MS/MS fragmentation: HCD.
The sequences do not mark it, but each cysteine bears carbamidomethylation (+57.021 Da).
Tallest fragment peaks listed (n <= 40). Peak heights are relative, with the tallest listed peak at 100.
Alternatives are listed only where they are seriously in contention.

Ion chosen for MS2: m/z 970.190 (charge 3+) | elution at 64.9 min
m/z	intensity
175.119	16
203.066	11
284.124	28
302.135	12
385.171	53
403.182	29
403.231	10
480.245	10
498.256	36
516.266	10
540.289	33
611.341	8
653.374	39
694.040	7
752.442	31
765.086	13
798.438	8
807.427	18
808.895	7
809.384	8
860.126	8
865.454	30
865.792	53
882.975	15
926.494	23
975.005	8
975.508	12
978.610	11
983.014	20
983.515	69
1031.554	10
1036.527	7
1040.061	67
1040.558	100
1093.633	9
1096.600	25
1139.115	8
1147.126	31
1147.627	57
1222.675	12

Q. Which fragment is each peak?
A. 1040.56 = b10-NH3, 983.52 = y17++, 1040.06 = y18++, 1147.63 = y20++ M+1, 653.37 = y5, 540.29 = y4, 752.44 = y6, 1147.13 = y20++, 403.18 = int DSVT, 284.12 = int DSV-H2O, 1096.60 = y19++, 926.49 = y16++, 175.12 = y1, 882.98 = y15++, 302.14 = int DSV, 1222.68 = y10, 975.51 = y17-NH3++ M+1, 978.61 = y8, 203.07 = int DS, 1031.55 = y18-NH3++, 403.23 = y3, 1093.63 = y9, 975.01 = y17-NH3++

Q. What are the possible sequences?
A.
1. VSKDSVTILNSGEDKIEDILVLHLDR (confidence 0.99)